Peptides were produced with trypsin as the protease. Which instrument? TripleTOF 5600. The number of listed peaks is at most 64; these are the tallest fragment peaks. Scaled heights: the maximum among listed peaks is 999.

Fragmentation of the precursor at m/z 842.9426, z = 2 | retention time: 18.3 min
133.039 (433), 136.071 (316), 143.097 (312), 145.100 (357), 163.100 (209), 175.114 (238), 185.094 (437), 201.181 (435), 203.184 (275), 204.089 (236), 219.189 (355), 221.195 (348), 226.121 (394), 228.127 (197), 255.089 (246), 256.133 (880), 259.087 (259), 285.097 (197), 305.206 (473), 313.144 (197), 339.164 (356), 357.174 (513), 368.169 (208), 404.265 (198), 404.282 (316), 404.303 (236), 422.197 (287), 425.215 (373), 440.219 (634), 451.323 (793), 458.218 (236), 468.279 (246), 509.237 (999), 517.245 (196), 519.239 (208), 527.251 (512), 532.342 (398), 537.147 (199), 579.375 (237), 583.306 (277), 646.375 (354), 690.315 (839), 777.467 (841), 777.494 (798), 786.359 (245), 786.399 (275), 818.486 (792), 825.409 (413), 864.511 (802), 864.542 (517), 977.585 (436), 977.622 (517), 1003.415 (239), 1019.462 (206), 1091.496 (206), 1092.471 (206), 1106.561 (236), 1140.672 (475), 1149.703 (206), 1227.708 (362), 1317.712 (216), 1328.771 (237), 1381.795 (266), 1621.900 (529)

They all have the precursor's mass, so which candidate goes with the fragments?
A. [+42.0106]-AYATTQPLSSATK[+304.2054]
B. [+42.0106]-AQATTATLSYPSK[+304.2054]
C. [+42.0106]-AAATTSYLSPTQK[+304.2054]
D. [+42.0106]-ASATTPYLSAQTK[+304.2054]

[+42.0106]-AAATTSYLSPTQK[+304.2054] (C). Matching b and y ions: 1 for A, 1 for B, 11 for C and 1 for D.

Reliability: almost certain
Assignments: y(1)+ 451.323, y(2)+ 579.375, y(4)+ 777.467, y(5)+ 864.511, y(6)+ 977.585, y(7)+ 1140.672, y(8)+ 1227.708, b(2)+ 185.094, b(3)+ 256.133, b(4)+ 357.174, b(5)+ 458.218, b(4)-H2O+ 339.164, b(5)-H2O+ 440.219, b(6)-H2O+ 527.251, b(7)-H2O+ 690.315